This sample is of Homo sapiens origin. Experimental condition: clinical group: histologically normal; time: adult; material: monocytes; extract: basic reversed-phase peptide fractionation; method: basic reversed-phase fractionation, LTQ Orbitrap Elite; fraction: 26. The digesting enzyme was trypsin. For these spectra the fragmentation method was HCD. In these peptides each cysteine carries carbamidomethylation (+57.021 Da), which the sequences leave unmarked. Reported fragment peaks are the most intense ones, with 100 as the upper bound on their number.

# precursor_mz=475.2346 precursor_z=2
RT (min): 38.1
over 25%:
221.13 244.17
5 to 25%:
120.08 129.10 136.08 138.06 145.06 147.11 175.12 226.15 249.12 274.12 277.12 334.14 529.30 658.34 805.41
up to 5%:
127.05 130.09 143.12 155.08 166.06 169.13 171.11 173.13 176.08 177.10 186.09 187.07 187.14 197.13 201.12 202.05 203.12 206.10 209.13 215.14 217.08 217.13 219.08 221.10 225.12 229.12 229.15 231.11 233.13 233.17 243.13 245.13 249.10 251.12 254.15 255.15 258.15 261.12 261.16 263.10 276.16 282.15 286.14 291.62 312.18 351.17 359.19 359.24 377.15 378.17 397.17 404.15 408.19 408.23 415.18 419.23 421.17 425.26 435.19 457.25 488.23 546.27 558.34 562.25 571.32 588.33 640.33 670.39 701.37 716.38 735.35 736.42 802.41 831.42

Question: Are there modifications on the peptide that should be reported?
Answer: Yes, specifically carbamylation on the N-terminus.

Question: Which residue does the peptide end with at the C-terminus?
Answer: K (lysine).

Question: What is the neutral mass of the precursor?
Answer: First m/z − 1.00728, then × 2: 948.455 Da.

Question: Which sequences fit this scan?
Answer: [Carbamyl]-TFEGIDPK
Certainty: secure

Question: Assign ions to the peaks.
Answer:
147.11,y1
244.17,y2
359.19,y3
529.30,y5
658.34,y6
805.41,y7
145.06,b1
421.17,b3
129.10,y1-H2O
130.09,y1-NH3
226.15,y2-H2O
640.33,y6-H2O
274.12,b2-H2O
143.12,GI-CO internal
171.11,GI internal
187.07,EG internal
201.12,ID-CO internal
229.12,ID internal
249.12,FE-CO internal
277.12,FE internal
286.14,GID internal
334.14,FEG internal
415.18,EGID internal
120.08,Imm-F

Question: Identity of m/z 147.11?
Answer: m/z 147.11 is labelled y1, which refers to the last residue (K), charge 1+.

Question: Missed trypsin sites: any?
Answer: None present.